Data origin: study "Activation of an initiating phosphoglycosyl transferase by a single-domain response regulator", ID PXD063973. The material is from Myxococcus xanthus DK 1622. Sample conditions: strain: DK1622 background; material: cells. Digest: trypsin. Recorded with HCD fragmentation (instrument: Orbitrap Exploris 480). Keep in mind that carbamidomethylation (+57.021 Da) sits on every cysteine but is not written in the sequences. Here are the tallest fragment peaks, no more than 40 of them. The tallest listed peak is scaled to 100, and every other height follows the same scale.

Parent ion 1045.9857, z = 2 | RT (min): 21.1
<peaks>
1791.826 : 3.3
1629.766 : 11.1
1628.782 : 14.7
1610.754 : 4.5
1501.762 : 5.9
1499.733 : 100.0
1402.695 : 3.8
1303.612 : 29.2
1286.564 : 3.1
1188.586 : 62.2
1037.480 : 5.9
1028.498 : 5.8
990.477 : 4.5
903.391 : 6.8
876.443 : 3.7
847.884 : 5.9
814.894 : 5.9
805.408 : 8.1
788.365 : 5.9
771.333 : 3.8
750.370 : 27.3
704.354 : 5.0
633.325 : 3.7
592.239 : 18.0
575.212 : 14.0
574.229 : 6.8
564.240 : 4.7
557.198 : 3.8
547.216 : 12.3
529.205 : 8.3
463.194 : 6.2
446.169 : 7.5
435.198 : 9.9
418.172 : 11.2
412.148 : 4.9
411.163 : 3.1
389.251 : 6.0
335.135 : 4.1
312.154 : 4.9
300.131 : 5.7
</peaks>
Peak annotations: y3 389.251, y5 633.325, y6 704.354, y7 805.408, y8 876.443, y9 990.477, y11 1188.586, y12 1303.612, y13 1402.695, y14 1499.733, y14^2 750.370, y15 1628.782, y15^2 814.894, y16 1791.826, b4 300.131, b5 463.194, b6 592.239, b8 788.365, b9 903.391, b13 1286.564, y15-H2O 1610.754, b5-NH3 446.169, b6-H2O 574.229, b6-NH3 575.212, b8-NH3 771.333, a5 435.198, a6 564.240, p-NH3^2 1037.480, internal-PVD 312.154, internal-NGY 335.135
Suggested sequence: GANGYEPVDPTNATAEDITR
Conf.: confident
Monoisotopic mass: 2089.9552 Da | Precursor mass error: +0.8 ppm | Cleavages seen: 12 of 19 | Protein: Twitching motility protein (MXAN_6705, Q1CXQ1) | Residues: 31-50 | Neutral mass: 2089.957 Da | Order not fixed by the main ion series: G1-G4, P10-T11, E16-D17, I18-R20